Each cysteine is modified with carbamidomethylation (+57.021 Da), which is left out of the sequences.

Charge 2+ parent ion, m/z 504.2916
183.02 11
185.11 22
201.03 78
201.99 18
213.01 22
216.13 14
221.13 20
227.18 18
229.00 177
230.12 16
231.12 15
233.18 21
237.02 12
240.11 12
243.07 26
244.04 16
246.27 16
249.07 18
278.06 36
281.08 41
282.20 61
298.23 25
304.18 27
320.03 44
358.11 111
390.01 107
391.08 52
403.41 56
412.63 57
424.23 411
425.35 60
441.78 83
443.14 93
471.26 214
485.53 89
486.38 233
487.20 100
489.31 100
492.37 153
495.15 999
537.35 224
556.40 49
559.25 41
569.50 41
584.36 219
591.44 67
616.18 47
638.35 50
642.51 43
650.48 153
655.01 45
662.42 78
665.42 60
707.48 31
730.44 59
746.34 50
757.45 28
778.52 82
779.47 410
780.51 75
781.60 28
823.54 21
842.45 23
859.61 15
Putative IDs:
1. VEEIIPAAR[Label:13C(6)15N(4)] (99%)
Modified residues: a heavy SILAC label on R9
Chemical formula: C38[13C]6H76N8[15N]4O14
Calculated monoisotopic mass: 1006.5687 Da
Error: -0.0 ppm
Share of listed intensity explained: 56%
Bonds covered: 5 of 8
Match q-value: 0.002
From protein: Ubiquitin carboxyl-terminal hydrolase 24 (USP24, Q9UPU5)
Position in protein: 1308-1316
Precursor neutral mass: 1006.569 Da
Fragment annotation: 185.11: y_1 | 201.03: a_2 | 229.00: b_2 | 358.11: b_3 | 424.23: y_4 | 425.35: y_4 M+1 | 471.26: b_4 | 495.15: precursor-H2O++ | 537.35: y_5 | 584.36: b_5 | 650.48: y_6 | 779.47: y_7 | 780.51: y_7 M+1 | 823.54: b_8

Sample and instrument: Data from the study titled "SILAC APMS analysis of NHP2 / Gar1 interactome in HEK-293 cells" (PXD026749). The sample is from Homo sapiens. Sample details: strain: HEK293 Flp-In T-REx; material: GFP-Trap immunoprecipitate from whole-cell extract; treatment: doxycycline induction of GFP-tagged bait; time: 3 h induction; extract: SDS-PAGE gel slices, in-gel trypsin digest; mixed silac conditions: parental control cells (light), GFP-NHP2 (medium), GFP-GAR1 (heavy). Cleavage enzyme: trypsin. Instrument used: LTQ Orbitrap Elite. Expect fragment mass errors of up to 0.5 m/z.